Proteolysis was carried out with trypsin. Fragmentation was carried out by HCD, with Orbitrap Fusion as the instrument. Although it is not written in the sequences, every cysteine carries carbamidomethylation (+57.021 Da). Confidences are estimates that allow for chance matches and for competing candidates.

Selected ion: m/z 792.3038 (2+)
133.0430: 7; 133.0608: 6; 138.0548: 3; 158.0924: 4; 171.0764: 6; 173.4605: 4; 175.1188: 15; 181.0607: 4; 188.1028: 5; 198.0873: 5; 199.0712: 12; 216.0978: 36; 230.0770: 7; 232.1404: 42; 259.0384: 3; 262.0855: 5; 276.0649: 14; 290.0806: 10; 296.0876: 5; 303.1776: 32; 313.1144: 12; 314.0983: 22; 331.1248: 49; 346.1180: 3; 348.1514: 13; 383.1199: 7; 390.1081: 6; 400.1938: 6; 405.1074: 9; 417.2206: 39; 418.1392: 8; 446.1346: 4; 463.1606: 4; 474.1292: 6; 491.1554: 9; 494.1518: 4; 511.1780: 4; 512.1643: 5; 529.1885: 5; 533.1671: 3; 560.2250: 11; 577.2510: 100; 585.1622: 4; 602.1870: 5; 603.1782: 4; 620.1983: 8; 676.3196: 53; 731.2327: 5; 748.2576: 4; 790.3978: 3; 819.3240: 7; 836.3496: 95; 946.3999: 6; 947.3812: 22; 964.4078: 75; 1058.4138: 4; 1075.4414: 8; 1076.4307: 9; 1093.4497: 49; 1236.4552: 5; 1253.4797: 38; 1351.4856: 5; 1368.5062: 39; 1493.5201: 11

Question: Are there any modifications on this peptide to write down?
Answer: No, there is none to report.

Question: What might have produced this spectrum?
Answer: TNDCEQCVCNAGR, 99%

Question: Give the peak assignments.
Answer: 175.1188 y(1), 232.1404 y(2), 303.1776 y(3), 417.2206 y(4), 577.2510 y(5), 676.3196 y(6), 836.3496 y(7), 964.4078 y(8), 1093.4497 y(9), 1253.4797 y(10), 1368.5062 y(11), 216.0978 b(2), 331.1248 b(3), 491.1554 b(4), 620.1983 b(5), 748.2576 b(6), 158.0924 y(1)-NH3, 400.1938 y(4)-NH3, 560.2250 y(5)-NH3, 819.3240 y(7)-NH3, 947.3812 y(8)-NH3, 1075.4414 y(9)-H2O, 1076.4307 y(9)-NH3, 1236.4552 y(10)-NH3, 1351.4856 y(11)-NH3, 198.0873 b(2)-H2O, 199.0712 b(2)-NH3, 313.1144 b(3)-H2O, 314.0983 b(3)-NH3, 474.1292 b(4)-NH3, 602.1870 b(5)-H2O, 731.2327 b(6)-NH3, 188.1028 a(2), 463.1606 a(4), 230.0770 int ND, 262.0855 int CE-CO, 276.0649 int DC, 290.0806 int CE, 346.1180 int CNA, 390.1081 int NDC, 405.1074 int DCE, 418.1392 int CEQ, 533.1671 int DCEQ, 133.0430 Imm-C(cam)

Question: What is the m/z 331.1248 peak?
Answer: Assignment for m/z 331.1248: b(3), i.e. the first 3 residues (TND), charge 1+.

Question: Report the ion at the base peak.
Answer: The peak at m/z 577.2510 belongs to y(5), i.e. the last 5 residues (CNAGR), charge 1+.

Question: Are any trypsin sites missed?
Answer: Zero.

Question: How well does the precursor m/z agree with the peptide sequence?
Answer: The theoretical m/z is 792.3034, which gives an error of +0.5 ppm.